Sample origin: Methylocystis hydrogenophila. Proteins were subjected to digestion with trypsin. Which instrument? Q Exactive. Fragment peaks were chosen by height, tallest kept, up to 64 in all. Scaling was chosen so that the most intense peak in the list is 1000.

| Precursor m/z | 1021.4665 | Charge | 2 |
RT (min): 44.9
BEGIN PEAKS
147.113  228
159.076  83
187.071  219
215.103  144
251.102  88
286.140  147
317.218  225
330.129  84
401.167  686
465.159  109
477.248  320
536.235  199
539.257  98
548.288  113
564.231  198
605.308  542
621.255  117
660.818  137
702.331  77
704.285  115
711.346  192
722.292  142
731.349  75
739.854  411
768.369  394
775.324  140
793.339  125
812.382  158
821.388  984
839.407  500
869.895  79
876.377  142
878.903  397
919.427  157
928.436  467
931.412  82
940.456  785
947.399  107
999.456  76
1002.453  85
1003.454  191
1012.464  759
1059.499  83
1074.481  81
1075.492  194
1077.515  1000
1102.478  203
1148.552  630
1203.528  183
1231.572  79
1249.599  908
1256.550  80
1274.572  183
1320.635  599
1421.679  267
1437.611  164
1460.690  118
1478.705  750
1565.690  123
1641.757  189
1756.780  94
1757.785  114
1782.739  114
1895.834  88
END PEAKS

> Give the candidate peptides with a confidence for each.
1. ADVDYGTATAHTAYGAC(+57.02)GIK (confidence 99%)

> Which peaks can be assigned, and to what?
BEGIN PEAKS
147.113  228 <y1>
159.076  83 <a2>
187.071  219 <b2>
215.103  144 <internal DV>
251.102  88 <?>
286.140  147 <b3>
317.218  225 <y3>
330.129  84 <internal DVD>
401.167  686 <b4>
465.159  109 <?>
477.248  320 <y4>
536.235  199 <a5>
539.257  98 <y10++>
548.288  113 <y5>
564.231  198 <b5>
605.308  542 <y6>
621.255  117 <b6>
660.818  137 <y13++>
702.331  77 <?>
704.285  115 <b7-H2O>
711.346  192 <y14++>
722.292  142 <b7>
731.349  75 <y15-NH3++>
739.854  411 <y15++>
768.369  394 <y7>
775.324  140 <b8-H2O>
793.339  125 <b8>
812.382  158 <y16-H2O++>
821.388  984 <y16++>
839.407  500 <y8>
869.895  79 <y17-H2O++>
876.377  142 <b9-H2O>
878.903  397 <y17++>
919.427  157 <y18-H2O++>
928.436  467 <y18++>
931.412  82 <?>
940.456  785 <y9>
947.399  107 <?>
999.456  76 <?>
1002.453  85 <?>
1003.454  191 <?>
1012.464  759 <prec-H2O++>
1059.499  83 <y10-H2O>
1074.481  81 <a11>
1075.492  194 <?>
1077.515  1000 <y10>
1102.478  203 <b11>
1148.552  630 <y11>
1203.528  183 <b12>
1231.572  79 <?>
1249.599  908 <y12>
1256.550  80 <b13-H2O>
1274.572  183 <b13>
1320.635  599 <y13>
1421.679  267 <y14>
1437.611  164 <?>
1460.690  118 <y15-H2O>
1478.705  750 <y15>
1565.690  123 <b16>
1641.757  189 <y16>
1756.780  94 <?>
1757.785  114 <?>
1782.739  114 <b18>
1895.834  88 <b19>
END PEAKS

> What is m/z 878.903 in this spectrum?
The peak at m/z 878.903 belongs to y17++, i.e. the last 17 residues (DYGTATAHTAYGACGIK), charge 2+.

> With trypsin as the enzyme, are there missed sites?
There are none.